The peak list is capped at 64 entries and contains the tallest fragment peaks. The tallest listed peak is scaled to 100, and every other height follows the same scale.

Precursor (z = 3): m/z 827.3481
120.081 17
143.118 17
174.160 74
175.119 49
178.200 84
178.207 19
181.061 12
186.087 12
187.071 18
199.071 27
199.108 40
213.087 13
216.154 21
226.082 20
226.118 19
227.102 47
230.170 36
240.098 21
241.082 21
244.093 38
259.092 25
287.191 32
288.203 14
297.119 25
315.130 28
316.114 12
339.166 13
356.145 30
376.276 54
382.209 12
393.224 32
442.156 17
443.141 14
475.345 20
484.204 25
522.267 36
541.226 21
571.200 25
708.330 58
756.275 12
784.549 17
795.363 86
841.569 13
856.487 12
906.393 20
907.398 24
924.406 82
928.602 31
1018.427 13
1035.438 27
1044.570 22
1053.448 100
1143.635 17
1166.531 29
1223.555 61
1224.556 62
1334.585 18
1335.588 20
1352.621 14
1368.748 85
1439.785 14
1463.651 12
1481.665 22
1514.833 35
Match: ESENEANPEEQGLEESGEEFAR, probability 90%
Elemental formula: C100H150N28O46 | Calculated monoisotopic mass: 2479.0259 Da | Precursor error: -1.4 ppm | Backbone bonds with an ion: 9 of 21 | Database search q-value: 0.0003 | Neutral mass: 2479.022 Da | Order taken from the database: E1-Q11, G17-E18, F20-A21
Ion assignments: 120.081 imm F; 175.119 y1; 199.071 b2-H2O; 297.119 int. NEA-H2O; 315.130 int. NEA; 316.114 int. GEE; 356.145 int. PEE; 393.224 y3; 442.156 b4-H2O; 443.141 b4-NH3; 484.204 int. PEEQ; 522.267 y4; 541.226 int. PEEQG; 571.200 b5-H2O; 708.330 y6; 756.275 b7-H2O; 795.363 y7; 906.393 y8-H2O; 924.406 y8; 1035.438 y9-H2O; 1053.448 y9; 1166.531 y10; 1223.555 y11; 1224.556 y11 M+1; 1334.585 y12-NH3; 1335.588 y12-NH3 M+1

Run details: Species sampled: Mus musculus. Sample details: run type: fraction series; material: liver; genotype: Hlcs floxed; time: 24 h fasted; tmt mix: eGFP-injected control and iCre-injected Hlcs liver knockout; fraction: 15. Protease used: trypsin. Instrument used: Orbitrap Fusion Lumos. Fragmentation used: HCD.